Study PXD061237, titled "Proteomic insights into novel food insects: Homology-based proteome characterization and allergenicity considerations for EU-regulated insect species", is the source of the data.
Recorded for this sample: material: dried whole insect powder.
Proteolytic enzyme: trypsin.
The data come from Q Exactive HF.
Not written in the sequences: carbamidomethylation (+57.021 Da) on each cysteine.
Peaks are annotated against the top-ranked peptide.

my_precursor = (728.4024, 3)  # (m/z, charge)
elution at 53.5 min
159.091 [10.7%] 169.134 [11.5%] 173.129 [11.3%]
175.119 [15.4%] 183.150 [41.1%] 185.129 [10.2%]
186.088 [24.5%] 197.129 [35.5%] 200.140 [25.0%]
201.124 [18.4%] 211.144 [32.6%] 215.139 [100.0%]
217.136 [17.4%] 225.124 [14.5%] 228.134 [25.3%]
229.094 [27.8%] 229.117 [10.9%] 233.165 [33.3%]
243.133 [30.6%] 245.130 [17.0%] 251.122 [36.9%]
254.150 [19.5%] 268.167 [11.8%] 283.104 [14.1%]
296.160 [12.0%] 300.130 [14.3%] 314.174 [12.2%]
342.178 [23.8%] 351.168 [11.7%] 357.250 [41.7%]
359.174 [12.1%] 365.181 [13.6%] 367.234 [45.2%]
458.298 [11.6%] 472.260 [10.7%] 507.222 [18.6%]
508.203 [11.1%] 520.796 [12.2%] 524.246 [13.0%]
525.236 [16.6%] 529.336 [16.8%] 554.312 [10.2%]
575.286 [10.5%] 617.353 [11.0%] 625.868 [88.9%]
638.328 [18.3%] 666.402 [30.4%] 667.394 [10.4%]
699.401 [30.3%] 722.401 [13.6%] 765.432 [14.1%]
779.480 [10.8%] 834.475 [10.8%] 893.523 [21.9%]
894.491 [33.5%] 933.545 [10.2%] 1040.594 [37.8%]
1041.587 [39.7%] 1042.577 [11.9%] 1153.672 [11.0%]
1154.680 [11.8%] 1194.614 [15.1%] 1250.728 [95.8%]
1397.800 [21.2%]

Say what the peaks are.
215.14: a2, 1250.73: y11, 625.87: y11++, 357.25: y3, 183.15: int PL-CO, 1040.59: y9, 211.14: int PL, 243.13: b2, 666.40: y6, 699.40: y12++, 229.09: int NN, 228.13: int NI, 200.14: int NI-CO, 186.09: int AN, 342.18: int NNI, 893.52: y8, 1397.80: y12, 217.14: int IM-CO, 245.13: int IM, 529.34: y5, 525.24: b5-NH3, 225.12: b2-H2O, 300.13: int ANN, 722.40: precursor-H2O+++, 524.25: b5-H2O, 314.17: b3, 520.80: y9++, 359.17: int NIM, 296.16: b3-H2O, 1154.68: y10 isotope, 458.30: y4, 617.35: y11-NH3++, 1153.67: y10, 779.48: y7, 472.26: int PLFN, 185.13: int LA

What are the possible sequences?
1. ELANNIMFPLFNIHATPIK (99%)